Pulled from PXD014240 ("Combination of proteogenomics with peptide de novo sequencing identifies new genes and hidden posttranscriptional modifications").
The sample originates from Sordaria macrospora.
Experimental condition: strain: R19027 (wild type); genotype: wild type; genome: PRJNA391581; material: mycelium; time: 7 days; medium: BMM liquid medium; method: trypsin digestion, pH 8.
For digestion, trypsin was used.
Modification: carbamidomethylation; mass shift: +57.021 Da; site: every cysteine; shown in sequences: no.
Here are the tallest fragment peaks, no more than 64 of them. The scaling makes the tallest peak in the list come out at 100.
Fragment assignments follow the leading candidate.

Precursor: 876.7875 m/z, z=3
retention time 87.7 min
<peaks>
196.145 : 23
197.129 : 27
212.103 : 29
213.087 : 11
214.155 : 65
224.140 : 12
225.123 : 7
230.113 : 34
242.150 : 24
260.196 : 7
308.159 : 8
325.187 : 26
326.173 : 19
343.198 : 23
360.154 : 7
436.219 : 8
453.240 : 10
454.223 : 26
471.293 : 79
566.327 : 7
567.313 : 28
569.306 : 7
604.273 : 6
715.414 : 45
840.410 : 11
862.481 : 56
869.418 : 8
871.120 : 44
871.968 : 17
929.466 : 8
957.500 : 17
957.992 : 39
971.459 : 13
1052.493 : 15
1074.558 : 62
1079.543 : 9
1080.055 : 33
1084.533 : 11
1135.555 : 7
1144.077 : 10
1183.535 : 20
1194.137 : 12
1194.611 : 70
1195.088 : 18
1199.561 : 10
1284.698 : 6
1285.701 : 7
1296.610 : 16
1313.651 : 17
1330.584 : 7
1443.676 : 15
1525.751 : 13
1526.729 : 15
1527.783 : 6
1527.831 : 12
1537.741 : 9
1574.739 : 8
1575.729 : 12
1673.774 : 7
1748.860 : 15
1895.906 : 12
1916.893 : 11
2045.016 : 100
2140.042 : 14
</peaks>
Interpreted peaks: 212.103 int PN; 213.087 int PD; 214.155 a2; 224.140 b2-H2O; 225.123 b2-NH3; 230.113 int TQ; 242.150 b2; 260.196 y2; 325.187 b3-H2O; 326.173 b3-NH3; 343.198 b3; 360.154 int PDF; 471.293 y4; 566.327 b5-H2O; 567.313 b5-NH3; 569.306 int PFPNI; 604.273 int PDFPF; 715.414 y6; 862.481 y7; 869.418 b8-H2O; 871.120 precursor-NH3^3+; 1074.558 y9; 1079.543 b19^2+; 1284.698 y11; 1285.701 y11 iso1; 1527.831 y13; 1748.860 b16-H2O; 2045.016 y18; 2140.042 b19-H2O
Interpretation: QITQLMGDVDRSPLPDFPFPNIK
Confidence: very high
Modified residues: none; Chemical formula: C119H186N30O35S; Monoisotopic mass: 2627.3418 Da; Share of listed intensity explained: 58%; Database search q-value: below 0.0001; Taxon: Sordaria macrospora; Order not shown by the fragments: Q1-I2, Q4-L5, M6-D10, R11-S12, P13-L14, P15-D16, P18-F19, P20-N21, I22-K23